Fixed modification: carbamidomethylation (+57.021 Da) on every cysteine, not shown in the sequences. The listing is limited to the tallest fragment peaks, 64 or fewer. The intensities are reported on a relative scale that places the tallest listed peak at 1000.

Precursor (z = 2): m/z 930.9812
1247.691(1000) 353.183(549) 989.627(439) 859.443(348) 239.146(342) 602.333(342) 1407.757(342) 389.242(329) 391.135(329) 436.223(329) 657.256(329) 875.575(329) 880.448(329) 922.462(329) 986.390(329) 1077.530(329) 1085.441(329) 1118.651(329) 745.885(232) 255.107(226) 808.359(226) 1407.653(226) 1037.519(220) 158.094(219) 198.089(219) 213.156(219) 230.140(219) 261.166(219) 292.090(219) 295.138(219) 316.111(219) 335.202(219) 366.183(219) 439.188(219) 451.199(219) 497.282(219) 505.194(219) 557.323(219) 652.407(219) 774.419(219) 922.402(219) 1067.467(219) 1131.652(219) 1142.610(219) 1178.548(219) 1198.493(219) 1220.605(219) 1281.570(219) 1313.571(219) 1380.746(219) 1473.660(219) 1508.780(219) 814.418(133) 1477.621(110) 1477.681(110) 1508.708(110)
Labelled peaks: 875.575 [y7], 989.627 [y8], 1118.651 [y9], 1247.691 [y10], 1407.757 [y11], 1508.780 [y12], 353.183 [b3], 986.390 [b8], 1085.441 [b9], 1473.660 [b12], 745.885 [y12-H2O++], 436.223 [b4-H2O], 1067.467 [b9-H2O], 922.462 [parent-NH3++]
Match: (pyro)-QLQTCEENVLQFIKK [0.99]
Chemical formula: C82H133N21O26S
Precursor mass error: +1.5 ppm
Explained intensity: 35%
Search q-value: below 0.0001

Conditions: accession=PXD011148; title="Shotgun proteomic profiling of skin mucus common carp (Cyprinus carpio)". Sample species: Cyprinus carpio. Conditions of this sample: material: skin mucus; treatment: Ichthyophthirius multifiliis exposure by cohabitation; time: 1 day post-exposure; group: exposed 1 day. The protease used was trypsin. The instrument in this experiment was TripleTOF 5600.